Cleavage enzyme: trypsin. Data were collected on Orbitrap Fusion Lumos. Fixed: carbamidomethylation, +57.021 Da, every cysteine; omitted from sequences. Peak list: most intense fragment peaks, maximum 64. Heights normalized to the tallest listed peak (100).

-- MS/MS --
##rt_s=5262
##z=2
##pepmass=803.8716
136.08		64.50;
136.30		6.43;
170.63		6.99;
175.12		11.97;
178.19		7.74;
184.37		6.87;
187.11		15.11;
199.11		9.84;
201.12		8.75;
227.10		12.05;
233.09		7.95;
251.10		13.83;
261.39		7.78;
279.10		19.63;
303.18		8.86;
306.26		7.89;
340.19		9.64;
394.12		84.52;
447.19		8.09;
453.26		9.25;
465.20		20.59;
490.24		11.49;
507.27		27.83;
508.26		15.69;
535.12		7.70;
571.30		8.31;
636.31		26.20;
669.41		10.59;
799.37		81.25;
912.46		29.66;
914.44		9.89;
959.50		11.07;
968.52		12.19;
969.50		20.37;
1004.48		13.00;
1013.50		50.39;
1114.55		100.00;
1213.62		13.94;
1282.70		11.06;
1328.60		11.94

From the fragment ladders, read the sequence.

A neutral mass of 1605.729 Da follows from the precursor at m/z 803.8716 with charge 2+.

y ions read from the C-terminal end; the starting point is water plus a proton (19.018):
y1 175.12: +156.10 = R
y2 303.18: +128.06 = Q
y4 507.27: +204.09 = a gap consistent with F + G
y5 636.31: +129.04 = E
y6 799.37: +163.06 = Y
y7 912.46: +113.09 = L/I
y8 1013.50: +101.04 = T
y9 1114.55: +101.05 = T
y10 1213.62: +99.07 = V
Remaining mass between the last y ion and MH+: 393.12 = a gap that this step does not resolve

Beginning at a proton (1.007), read the b ions from the N-terminus:
b2 279.10: +278.09 = a gap consistent with D + Y, or F + M, or M + M(+15.99)
b3 394.12: +115.02 = D

So far the sequence reads <278.09>DVTTLYE<204.09>QR, with masses in place of the unread parts. Mass does not tell L from I, so L stands for either.

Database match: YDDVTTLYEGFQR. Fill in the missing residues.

278.09 Da is YD, whose residues add up to 278.090.
204.09 Da is GF, whose residues add up to 204.090.
Whole peptide: calculated 1605.731 Da, measured 1605.729.

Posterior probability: 0.99
Annotation: 175.12 = y1, 303.18 = y2, 507.27 = y4, 636.31 = y5, 799.37 = y6, 912.46 = y7, 1013.50 = y8, 1114.55 = y9, 1213.62 = y10, 279.10 = b2, 394.12 = b3, 490.24 = y4-NH3, 251.10 = a2, 201.12 = int. VT, 136.08 = immonium Y